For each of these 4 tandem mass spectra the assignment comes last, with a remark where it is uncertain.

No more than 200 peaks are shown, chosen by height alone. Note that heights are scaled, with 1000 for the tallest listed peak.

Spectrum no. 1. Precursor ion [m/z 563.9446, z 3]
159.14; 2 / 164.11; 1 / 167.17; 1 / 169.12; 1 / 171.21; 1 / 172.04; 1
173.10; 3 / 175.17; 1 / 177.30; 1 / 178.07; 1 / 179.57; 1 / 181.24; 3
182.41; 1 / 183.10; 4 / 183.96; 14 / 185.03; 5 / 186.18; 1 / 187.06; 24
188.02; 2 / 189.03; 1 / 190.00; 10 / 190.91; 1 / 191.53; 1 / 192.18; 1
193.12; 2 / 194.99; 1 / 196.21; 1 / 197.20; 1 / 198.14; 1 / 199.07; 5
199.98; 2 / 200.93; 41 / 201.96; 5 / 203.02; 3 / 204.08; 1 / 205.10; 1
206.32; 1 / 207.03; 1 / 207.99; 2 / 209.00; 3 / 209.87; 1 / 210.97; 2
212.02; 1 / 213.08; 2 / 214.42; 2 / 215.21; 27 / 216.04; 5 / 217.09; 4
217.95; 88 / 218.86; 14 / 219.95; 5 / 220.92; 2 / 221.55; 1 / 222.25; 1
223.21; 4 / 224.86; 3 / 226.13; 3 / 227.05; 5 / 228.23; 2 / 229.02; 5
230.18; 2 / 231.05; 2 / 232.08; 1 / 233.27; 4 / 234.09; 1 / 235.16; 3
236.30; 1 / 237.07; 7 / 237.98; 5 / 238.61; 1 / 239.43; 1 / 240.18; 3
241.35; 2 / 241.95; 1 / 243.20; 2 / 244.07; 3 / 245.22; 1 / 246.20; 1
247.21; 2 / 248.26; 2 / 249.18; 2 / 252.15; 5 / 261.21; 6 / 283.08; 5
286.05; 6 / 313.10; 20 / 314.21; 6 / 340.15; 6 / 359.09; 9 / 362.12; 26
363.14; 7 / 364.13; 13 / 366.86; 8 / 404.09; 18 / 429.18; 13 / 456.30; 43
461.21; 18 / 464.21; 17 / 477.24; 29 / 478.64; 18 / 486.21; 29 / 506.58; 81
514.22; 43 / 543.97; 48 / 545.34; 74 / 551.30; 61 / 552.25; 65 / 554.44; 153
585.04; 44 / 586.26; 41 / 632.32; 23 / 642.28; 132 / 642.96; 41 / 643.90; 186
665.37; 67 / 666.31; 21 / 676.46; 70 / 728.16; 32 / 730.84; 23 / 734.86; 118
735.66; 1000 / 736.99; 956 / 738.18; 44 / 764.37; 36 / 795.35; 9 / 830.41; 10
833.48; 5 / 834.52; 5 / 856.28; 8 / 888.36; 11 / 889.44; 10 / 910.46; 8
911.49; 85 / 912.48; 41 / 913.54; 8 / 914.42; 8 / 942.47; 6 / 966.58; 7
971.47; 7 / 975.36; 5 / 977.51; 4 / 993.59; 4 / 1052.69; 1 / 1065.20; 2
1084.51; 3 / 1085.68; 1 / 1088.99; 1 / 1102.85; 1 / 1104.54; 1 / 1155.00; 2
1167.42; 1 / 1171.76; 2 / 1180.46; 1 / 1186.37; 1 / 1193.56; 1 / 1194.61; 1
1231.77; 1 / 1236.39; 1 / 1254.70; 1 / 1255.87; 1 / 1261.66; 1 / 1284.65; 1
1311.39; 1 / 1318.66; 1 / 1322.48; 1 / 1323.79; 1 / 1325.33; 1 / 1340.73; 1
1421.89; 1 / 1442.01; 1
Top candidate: GC[Carbamidomethyl]WDSIHVVEVQEK[Label:2H(4)]
Posterior probability: 0.80
Runners-up: something else (0.20)
Peak labels: 217.95 -> b_2; 477.24 -> y_8-18^2+; 642.28 -> b_11^2+; 643.90 -> y_11^2+; 735.66 -> y_6; 736.99 -> y_12^2+

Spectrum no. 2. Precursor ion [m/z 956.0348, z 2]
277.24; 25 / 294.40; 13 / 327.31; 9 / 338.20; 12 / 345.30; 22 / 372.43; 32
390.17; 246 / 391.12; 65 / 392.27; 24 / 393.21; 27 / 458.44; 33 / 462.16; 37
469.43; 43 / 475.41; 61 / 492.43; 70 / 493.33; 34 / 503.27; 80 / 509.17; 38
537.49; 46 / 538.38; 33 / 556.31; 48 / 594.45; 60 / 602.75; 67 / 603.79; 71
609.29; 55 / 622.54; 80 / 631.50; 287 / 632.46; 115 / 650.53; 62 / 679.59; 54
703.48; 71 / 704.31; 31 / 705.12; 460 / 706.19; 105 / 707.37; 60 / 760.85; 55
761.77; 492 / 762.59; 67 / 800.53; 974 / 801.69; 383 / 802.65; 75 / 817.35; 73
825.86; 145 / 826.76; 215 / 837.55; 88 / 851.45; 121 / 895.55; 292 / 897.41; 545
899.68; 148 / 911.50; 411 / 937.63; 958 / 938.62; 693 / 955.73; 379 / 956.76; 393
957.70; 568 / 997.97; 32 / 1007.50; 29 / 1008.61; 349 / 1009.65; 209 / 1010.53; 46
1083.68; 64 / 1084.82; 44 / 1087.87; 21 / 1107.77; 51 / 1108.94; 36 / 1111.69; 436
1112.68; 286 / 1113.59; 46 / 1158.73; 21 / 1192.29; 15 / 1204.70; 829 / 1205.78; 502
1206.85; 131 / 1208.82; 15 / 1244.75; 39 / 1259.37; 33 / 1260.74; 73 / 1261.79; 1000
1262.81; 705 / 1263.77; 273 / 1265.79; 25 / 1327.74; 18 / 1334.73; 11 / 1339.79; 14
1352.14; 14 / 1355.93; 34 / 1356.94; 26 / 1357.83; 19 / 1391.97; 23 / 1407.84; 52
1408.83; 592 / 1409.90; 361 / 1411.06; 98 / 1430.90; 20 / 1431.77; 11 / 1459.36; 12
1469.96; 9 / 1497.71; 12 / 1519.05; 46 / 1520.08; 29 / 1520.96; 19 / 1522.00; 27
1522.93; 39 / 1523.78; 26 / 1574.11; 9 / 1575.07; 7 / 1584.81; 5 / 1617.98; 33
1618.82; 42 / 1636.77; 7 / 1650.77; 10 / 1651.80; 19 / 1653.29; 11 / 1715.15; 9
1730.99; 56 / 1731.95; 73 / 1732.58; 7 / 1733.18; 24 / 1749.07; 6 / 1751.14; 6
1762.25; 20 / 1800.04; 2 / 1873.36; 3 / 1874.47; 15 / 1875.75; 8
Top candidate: IFEIFGPVAHPFYVLR[Label:13C(6)]
Posterior probability: 0.99
Precursor mass error: +0.0 ppm
Bonds covered: 15 of 15
Peak labels: 277.24 -> y_2-17; 390.17 -> b_3; 391.12 -> b_3 13C; 393.21 -> y_3; 475.41 -> a_4; 503.27 -> b_4; 556.31 -> y_4; 631.50 -> y_11^2+; 650.53 -> b_5; 703.48 -> y_5; 704.31 -> y_5 13C; 705.12 -> y_12^2+; 761.77 -> y_13^2+; 800.53 -> y_6; 801.69 -> y_6 13C; 825.86 -> y_14^2+; 899.68 -> y_15^2+; 937.63 -> y_7; 938.62 -> y_7 13C; 1008.61 -> y_8; 1009.65 -> y_8 13C; 1083.68 -> a_10; 1107.77 -> y_9; 1108.94 -> y_9 13C; 1111.69 -> b_10; 1112.68 -> b_10 13C; 1204.70 -> y_10; 1205.78 -> y_10 13C; 1244.75 -> y_11-17; 1261.79 -> y_11; 1262.81 -> y_11 13C; 1408.83 -> y_12; 1409.90 -> y_12 13C; 1522.00 -> y_13; 1617.98 -> b_14; 1618.82 -> b_14 13C; 1730.99 -> b_15; 1731.95 -> b_15 13C

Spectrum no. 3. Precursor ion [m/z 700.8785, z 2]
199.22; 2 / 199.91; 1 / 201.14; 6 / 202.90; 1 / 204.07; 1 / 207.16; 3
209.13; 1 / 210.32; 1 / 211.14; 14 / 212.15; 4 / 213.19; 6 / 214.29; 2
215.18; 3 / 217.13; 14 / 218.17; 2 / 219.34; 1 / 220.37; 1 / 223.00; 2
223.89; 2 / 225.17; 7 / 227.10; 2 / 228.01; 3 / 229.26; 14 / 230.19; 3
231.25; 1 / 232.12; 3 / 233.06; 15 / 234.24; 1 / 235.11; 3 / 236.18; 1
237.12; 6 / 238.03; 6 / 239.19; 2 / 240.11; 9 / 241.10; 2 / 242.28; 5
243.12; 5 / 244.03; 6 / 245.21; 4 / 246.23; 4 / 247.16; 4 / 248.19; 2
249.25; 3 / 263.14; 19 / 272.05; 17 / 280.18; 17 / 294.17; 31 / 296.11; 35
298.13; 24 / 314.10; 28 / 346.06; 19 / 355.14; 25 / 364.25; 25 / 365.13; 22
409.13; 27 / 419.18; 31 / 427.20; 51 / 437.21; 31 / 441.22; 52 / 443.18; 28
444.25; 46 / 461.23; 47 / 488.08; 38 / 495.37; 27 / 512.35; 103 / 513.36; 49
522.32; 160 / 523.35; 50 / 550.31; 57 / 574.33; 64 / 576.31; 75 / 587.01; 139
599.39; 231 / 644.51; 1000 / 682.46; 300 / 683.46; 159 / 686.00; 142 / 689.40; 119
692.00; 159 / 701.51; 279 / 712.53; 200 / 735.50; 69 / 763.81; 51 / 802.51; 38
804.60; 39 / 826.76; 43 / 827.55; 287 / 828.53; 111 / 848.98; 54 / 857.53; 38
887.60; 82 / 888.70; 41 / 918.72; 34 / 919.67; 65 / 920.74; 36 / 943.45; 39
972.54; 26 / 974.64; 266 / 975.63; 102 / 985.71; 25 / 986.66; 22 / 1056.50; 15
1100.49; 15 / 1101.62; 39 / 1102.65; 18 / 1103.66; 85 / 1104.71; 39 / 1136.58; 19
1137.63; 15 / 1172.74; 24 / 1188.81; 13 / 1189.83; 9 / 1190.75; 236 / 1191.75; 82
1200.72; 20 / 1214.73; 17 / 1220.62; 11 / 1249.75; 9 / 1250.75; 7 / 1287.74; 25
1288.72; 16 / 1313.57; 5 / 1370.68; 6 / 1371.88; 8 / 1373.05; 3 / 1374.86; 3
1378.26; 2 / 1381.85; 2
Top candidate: LPSEFDLSAFLR[Label:13C(6)]
Posterior probability: 0.99
Precursor mass error: -1.3 ppm
Bonds covered: 10 of 11
Peak labels: 294.17 -> y_2; 298.13 -> b_3; 427.20 -> b_4; 441.22 -> y_3; 488.08 -> y_8^2+; 495.37 -> y_4-17; 512.35 -> y_4; 574.33 -> b_5; 587.01 -> y_10-18^2+; 599.39 -> y_5; 644.51 -> y_11^2+; 689.40 -> b_6; 692.00 -> precursor-18^2+; 712.53 -> y_6; 802.51 -> b_7; 827.55 -> y_7; 828.53 -> y_7 13C; 974.64 -> y_8; 975.63 -> y_8 13C; 1103.66 -> y_9; 1104.71 -> y_9 13C; 1172.74 -> y_10-18; 1190.75 -> y_10; 1191.75 -> y_10 13C; 1287.74 -> y_11; 1288.72 -> y_11 13C

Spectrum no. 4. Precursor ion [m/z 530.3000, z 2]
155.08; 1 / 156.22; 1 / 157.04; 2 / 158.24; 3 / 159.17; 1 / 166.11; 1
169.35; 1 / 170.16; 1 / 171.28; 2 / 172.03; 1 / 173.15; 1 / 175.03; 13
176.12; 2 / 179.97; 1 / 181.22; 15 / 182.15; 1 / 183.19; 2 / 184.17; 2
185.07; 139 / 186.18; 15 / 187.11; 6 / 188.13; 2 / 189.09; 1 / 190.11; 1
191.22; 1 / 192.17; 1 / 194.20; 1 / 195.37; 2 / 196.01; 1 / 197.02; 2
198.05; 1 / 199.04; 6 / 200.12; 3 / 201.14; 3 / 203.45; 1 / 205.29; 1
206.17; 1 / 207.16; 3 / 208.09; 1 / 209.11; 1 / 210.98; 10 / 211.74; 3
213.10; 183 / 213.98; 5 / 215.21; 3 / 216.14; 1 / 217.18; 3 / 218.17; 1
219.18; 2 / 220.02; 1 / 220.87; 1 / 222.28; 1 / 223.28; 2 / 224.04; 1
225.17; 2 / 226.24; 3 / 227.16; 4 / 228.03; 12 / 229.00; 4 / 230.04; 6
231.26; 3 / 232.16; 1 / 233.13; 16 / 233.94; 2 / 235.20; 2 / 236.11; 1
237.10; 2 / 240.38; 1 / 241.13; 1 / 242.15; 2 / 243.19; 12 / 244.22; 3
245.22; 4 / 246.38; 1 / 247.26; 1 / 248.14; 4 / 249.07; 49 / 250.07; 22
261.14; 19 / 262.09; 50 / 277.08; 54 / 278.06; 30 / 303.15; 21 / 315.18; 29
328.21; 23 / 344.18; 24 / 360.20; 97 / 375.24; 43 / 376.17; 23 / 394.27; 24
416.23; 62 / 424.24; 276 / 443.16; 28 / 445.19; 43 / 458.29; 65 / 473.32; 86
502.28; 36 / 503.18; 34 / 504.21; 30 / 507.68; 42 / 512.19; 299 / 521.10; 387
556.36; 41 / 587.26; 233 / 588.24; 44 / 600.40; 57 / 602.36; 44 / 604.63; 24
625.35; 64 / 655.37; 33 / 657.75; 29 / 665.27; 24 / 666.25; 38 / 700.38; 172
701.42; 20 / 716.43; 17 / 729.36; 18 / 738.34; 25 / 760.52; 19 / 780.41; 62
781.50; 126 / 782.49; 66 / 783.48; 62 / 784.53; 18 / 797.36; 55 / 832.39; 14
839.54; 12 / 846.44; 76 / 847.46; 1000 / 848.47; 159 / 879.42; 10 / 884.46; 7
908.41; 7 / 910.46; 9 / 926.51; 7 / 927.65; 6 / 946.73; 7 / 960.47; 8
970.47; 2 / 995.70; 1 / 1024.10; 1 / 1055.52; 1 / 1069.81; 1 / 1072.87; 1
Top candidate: VIFLENYR[Label:13C(6)]
Posterior probability: 0.99
Precursor mass error: -0.2 ppm
Bonds covered: 5 of 7
Peak labels: 185.07 -> a_2; 213.10 -> b_2; 344.18 -> y_2; 360.20 -> b_3; 424.24 -> y_6^2+; 458.29 -> y_3; 473.32 -> b_4; 521.10 -> precursor-18^2+; 587.26 -> y_4; 588.24 -> y_4 13C; 602.36 -> b_5; 700.38 -> y_5; 701.42 -> y_5 13C; 847.46 -> y_6; 848.47 -> y_6 13C

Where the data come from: Source organism: Homo sapiens. For digestion, trypsin was used. For these measurements the instrument was LTQ Orbitrap Elite. Fragment m/z values are accurate only to about 0.5.